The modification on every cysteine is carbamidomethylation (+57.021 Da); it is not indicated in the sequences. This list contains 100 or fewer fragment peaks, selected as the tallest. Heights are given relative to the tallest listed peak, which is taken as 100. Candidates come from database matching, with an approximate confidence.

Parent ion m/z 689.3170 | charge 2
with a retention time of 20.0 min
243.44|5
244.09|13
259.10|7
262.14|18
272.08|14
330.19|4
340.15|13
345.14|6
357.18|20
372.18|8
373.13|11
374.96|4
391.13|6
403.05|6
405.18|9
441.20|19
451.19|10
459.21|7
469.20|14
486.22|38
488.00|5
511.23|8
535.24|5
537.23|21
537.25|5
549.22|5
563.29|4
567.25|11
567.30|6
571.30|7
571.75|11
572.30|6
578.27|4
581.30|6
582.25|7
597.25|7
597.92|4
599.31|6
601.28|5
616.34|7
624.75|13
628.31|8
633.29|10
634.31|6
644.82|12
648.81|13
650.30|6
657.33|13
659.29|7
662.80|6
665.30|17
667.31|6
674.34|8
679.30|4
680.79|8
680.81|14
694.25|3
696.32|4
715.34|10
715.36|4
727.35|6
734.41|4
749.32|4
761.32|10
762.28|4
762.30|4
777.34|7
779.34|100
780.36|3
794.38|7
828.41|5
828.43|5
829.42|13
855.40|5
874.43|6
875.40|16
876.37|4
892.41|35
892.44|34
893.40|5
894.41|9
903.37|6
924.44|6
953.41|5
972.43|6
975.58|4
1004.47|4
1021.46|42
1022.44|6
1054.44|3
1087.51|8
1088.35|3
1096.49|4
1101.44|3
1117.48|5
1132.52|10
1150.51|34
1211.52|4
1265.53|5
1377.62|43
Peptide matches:
#1 LNEEINQM(ox)QDK, probability 0.99
Modifications: oxidation on M8; Intensity explained: 47%; Cleavages seen: 7 of 10; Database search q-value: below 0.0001; Source protein: OmpH family outer membrane protein (D1631_04805, A0A3M7LE65); Residues: 94-104; Organism: Chryseobacterium nematophagum; Order not fixed by the main ion series: L1-N2, M8-Q9, D10-K11
Annotation: y2+ = 262.14, y4+ = 537.23, y5+ = 665.30, y6+ = 779.34, y7+ = 892.41, y8+ = 1021.46, y8++ = 511.23, y9+ = 1150.51, b3+ = 357.18, b4+ = 486.22, b5+ = 599.31, y6-CH4SO+ = 715.34, y6-H2O+ = 761.32, y6-NH3+ = 762.30, y7-NH3+ = 875.40, b3-NH3+ = 340.15, b4-NH3+ = 469.20, b5-H2O+ = 581.30, b6-NH3+ = 696.32, p-CH4SO++ = 657.33, p-NH3++ = 680.81, internal NE = 244.09, internal EE = 259.10, internal EEI = 372.18, internal NEE = 373.13, internal M(ox)QD = 391.13

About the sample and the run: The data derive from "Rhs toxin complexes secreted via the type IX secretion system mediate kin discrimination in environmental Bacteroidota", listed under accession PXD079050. Source species: Chryseobacterium nematophagum. Experimental condition: material: culture supernatant (secreted proteins); genotype: wild type; time: overnight culture; extract: TCA precipitation. Proteins were cut into peptides with trypsin. The data come from timsTOF HT.